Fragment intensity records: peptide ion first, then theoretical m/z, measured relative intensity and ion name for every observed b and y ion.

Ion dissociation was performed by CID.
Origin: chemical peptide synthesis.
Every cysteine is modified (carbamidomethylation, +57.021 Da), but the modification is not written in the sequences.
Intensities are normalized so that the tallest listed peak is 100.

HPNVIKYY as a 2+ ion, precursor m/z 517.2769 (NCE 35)
mass=182.081, height=11 (y1)
mass=235.119, height=41 (b2)
mass=293.665, height=2 (y4++)
mass=345.145, height=51 (y2)
mass=349.162, height=1 (b3)
mass=426.740, height=79 (b7++)
mass=448.230, height=3 (b4)
mass=448.747, height=100 (y7++)
mass=473.239, height=15 (y3)
mass=561.314, height=12 (b5)
mass=586.324, height=6 (y4)
mass=685.392, height=7 (y5)
mass=689.409, height=37 (b6)
mass=799.435, height=32 (y6)
mass=852.473, height=9 (b7)
mass=896.488, height=24 (y7)

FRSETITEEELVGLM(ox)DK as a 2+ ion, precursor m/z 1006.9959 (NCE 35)
mass=304.177, height=3 (b2)
mass=391.209, height=3 (b3)
mass=409.175, height=7 (y3)
mass=520.251, height=11 (b4)
mass=522.259, height=2 (y4)
mass=525.263, height=2 (y9++)
mass=547.262, height=1 (b9++)
mass=579.281, height=38 (y5)
mass=589.784, height=3 (y10++)
mass=611.783, height=5 (b10++)
mass=621.299, height=4 (b5)
mass=640.308, height=2 (y11++)
mass=668.325, height=5 (b11++)
mass=678.349, height=14 (y6)
mass=734.383, height=11 (b6)
mass=746.370, height=3 (b13++)
mass=791.433, height=24 (y7)
mass=802.912, height=1 (b14++)
mass=811.895, height=1 (y14++)
mass=835.431, height=10 (b7)
mass=876.430, height=3 (b15++)
mass=920.476, height=16 (y8)
mass=933.943, height=12 (b16++)
mass=964.473, height=48 (b8)
mass=1049.518, height=15 (y9)
mass=1093.516, height=21 (b9)
mass=1178.561, height=7 (y10)
mass=1222.559, height=41 (b10)
mass=1279.609, height=21 (y11)
mass=1335.643, height=33 (b11)
mass=1392.693, height=3 (y12)
mass=1434.711, height=100 (b12)
mass=1491.733, height=10 (b13)
mass=1493.740, height=7 (y13)
mass=1604.817, height=30 (b14)
mass=1622.783, height=2 (y14)
mass=1709.815, height=6 (y15)
mass=1751.852, height=5 (b15)
mass=1866.879, height=10 (b16)

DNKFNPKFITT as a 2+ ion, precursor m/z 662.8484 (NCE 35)
mass=221.113, height=10 (y2)
mass=230.077, height=2 (b2)
mass=305.184, height=2 (y5++)
mass=334.197, height=3 (y3)
mass=358.172, height=8 (b3)
mass=358.672, height=5 (b6++)
mass=410.732, height=2 (y7++)
mass=422.719, height=1 (b7++)
mass=481.266, height=7 (y4)
mass=484.266, height=3 (y8++)
mass=496.253, height=10 (b8++)
mass=505.241, height=26 (b4)
mass=548.313, height=23 (y9++)
mass=552.795, height=34 (b9++)
mass=603.319, height=100 (b10++)
mass=605.335, height=89 (y10++)
mass=609.361, height=10 (y5)
mass=619.283, height=61 (b5)
mass=706.413, height=60 (y6)
mass=716.336, height=5 (b6)
mass=820.456, height=33 (y7)
mass=844.431, height=25 (b7)
mass=967.525, height=49 (y8)
mass=991.500, height=11 (b8)
mass=1095.620, height=4 (y9)
mass=1104.584, height=46 (b9)
mass=1205.631, height=4 (b10)

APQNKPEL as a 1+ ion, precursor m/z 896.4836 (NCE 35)
mass=297.156, height=3 (b3)
mass=358.197, height=6 (y3)
mass=411.199, height=22 (b4)
mass=486.292, height=7 (y4)
mass=539.294, height=100 (b5)
mass=600.335, height=22 (y5)
mass=636.346, height=3 (b6)
mass=728.394, height=6 (y6)
mass=765.389, height=20 (b7)
mass=825.446, height=6 (y7)

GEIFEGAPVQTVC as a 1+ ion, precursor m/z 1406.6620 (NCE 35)
mass=507.223, height=36 (y4)
mass=703.344, height=99 (y6)
mass=704.325, height=100 (b7)
mass=774.381, height=21 (y7)
mass=831.403, height=24 (y8)
mass=900.446, height=21 (b9)
mass=960.445, height=6 (y9)
mass=1028.505, height=7 (b10)
mass=1107.514, height=6 (y10)
mass=1129.552, height=22 (b11)
mass=1228.621, height=22 (b12)
mass=1349.641, height=4 (y12)

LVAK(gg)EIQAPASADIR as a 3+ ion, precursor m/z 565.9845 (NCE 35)
mass=175.119, height=3 (y1)
mass=213.160, height=18 (b2)
mass=237.637, height=1 (y4++)
mass=284.197, height=5 (b3)
mass=288.203, height=44 (y2)
mass=316.672, height=1 (y6++)
mass=328.192, height=2 (b5++)
mass=365.198, height=66 (y7++)
mass=384.734, height=4 (b6++)
mass=400.717, height=43 (y8++)
mass=403.230, height=4 (y3)
mass=448.764, height=18 (b7++)
mass=464.746, height=8 (y9++)
mass=474.267, height=15 (y4)
mass=484.282, height=71 (b8++)
mass=521.288, height=8 (y10++)
mass=526.335, height=7 (b4)
mass=532.809, height=10 (b9++)
mass=561.299, height=3 (y5)
mass=585.809, height=4 (y11++)
mass=611.843, height=5 (b11++)
mass=632.336, height=12 (y6)
mass=647.362, height=3 (b12++)
mass=655.377, height=8 (b5)
mass=704.875, height=21 (b13++)
mass=706.878, height=8 (y12++)
mass=729.389, height=77 (y7)
mass=742.397, height=100 (y13++)
mass=761.417, height=5 (b14++)
mass=768.461, height=9 (b6)
mass=791.931, height=13 (y14++)
mass=800.426, height=20 (y8)
mass=896.520, height=15 (b7)
mass=928.485, height=3 (y9)
mass=967.557, height=35 (b8)

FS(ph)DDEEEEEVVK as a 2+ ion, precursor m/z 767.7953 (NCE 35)
mass=246.181, height=2 (y2)
mass=315.074, height=1 (b2)
mass=345.250, height=3 (y3)
mass=474.292, height=9 (y4)
mass=495.735, height=2 (y8++)
mass=545.128, height=2 (b4)
mass=553.248, height=2 (y9++)
mass=603.335, height=10 (y5)
mass=610.762, height=2 (y10++)
mass=674.171, height=100 (b5)
mass=694.261, height=5 (y11++)
mass=732.377, height=11 (y6)
mass=803.213, height=4 (b6)
mass=861.420, height=10 (y7)
mass=932.256, height=1 (b7)
mass=990.463, height=6 (y8)
mass=1105.490, height=2 (y9)
mass=1220.516, height=1 (y10)
mass=1289.409, height=1 (b10)

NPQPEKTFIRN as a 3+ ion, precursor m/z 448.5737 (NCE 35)
mass=201.627, height=2 (y3++)
mass=212.103, height=4 (b2)
mass=275.161, height=6 (y4++)
mass=289.162, height=4 (y2)
mass=325.685, height=7 (y5++)
mass=340.162, height=10 (b3)
mass=347.680, height=2 (b6++)
mass=389.732, height=9 (y6++)
mass=398.203, height=6 (b7++)
mass=402.246, height=22 (y3)
mass=437.214, height=100 (b4)
mass=454.253, height=2 (y7++)
mass=471.738, height=1 (b8++)
mass=502.780, height=82 (y8++)
mass=549.314, height=17 (y4)
mass=566.809, height=12 (y9++)
mass=606.330, height=4 (b10++)
mass=615.336, height=10 (y10++)
mass=650.362, height=4 (y5)
mass=694.352, height=6 (b6)
mass=778.457, height=2 (y6)